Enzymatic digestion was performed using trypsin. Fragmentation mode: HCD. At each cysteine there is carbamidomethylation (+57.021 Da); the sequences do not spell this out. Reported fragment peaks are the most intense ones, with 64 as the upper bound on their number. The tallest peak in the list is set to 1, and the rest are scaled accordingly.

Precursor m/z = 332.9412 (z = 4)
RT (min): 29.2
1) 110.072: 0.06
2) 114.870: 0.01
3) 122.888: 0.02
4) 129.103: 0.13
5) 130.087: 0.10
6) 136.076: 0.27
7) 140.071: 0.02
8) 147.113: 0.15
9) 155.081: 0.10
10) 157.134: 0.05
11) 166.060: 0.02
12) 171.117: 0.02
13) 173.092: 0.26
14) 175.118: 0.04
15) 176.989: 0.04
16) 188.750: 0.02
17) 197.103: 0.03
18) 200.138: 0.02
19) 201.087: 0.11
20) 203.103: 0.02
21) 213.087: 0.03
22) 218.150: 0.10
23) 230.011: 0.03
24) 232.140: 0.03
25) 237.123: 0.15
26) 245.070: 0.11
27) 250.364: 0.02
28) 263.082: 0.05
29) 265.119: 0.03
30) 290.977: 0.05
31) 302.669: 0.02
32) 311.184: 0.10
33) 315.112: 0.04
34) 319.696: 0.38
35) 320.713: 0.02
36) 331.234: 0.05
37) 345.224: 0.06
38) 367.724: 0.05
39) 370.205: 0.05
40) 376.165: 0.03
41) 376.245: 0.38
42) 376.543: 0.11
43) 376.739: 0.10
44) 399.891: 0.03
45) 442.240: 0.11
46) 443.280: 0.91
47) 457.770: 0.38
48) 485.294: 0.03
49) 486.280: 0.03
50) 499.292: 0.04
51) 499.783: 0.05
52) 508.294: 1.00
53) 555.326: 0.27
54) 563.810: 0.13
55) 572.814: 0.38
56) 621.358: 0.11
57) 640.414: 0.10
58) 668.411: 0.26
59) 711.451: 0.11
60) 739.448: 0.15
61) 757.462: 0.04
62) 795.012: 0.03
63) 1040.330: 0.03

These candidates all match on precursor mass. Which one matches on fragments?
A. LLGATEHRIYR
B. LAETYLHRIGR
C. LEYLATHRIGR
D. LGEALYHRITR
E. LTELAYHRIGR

Candidate B.

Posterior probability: 0.99
Identified fragments:
y1: 175.118
y2: 232.140
y3: 345.224
y5²⁺: 319.696
y7²⁺: 457.770
y8²⁺: 508.294
y9²⁺: 572.814
y5-NH3: 621.358
y5-NH3²⁺: 311.184
y6-NH3²⁺: 367.724
y8-H2O²⁺: 499.292
y8-NH3²⁺: 499.783
y9-H2O²⁺: 563.810
a2: 157.134
internal-AE-CO: 173.092
internal-AE: 201.087
internal-TY-CO: 237.123
internal-TY: 265.119
immonium H: 110.072
immonium Y: 136.076